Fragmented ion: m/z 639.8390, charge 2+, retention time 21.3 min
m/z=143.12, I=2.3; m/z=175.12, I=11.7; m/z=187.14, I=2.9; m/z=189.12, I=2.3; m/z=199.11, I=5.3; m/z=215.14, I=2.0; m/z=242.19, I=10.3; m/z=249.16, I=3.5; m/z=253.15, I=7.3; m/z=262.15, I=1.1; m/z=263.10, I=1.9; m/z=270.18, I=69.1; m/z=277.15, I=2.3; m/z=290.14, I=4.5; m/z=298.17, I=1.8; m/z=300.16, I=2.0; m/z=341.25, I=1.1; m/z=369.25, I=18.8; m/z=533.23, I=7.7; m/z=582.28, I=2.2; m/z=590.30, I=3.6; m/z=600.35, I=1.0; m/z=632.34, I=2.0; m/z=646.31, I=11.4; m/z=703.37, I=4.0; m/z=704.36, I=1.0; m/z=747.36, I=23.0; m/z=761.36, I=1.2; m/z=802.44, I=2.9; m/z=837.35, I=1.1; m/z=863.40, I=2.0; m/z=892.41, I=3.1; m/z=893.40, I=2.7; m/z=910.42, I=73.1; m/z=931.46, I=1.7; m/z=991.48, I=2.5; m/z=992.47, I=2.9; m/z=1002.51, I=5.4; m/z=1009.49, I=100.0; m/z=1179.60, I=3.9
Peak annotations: 175.12 is y1; 187.14 is internal-TL-CO; 215.14 is internal-TL; 242.19 is a2; 253.15 is b2-NH3; 270.18 is b2; 290.14 is y2; 341.25 is a3; 369.25 is b3; 533.23 is y4; 646.31 is y5; 747.36 is y6; 892.41 is y7-H2O; 893.40 is y7-NH3; 910.42 is y7; 991.48 is y8-H2O; 992.47 is y8-NH3; 1009.49 is y8
First choice: [Acetyl]-VKVYTLNEDR
Confidence: 0.50
Other possibilities: VK[Acetyl]VYTLNEDR 0.45
Localization is not certain.

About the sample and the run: The specimen is from Homo sapiens. Sample details: run type: fraction series; strain: Jurkat; material: cell lysate; extract: ubiquitinated peptides (COFRADIC enrichment); method: Q Exactive. Proteins were proteolysed with trypsin. Fragmented using HCD.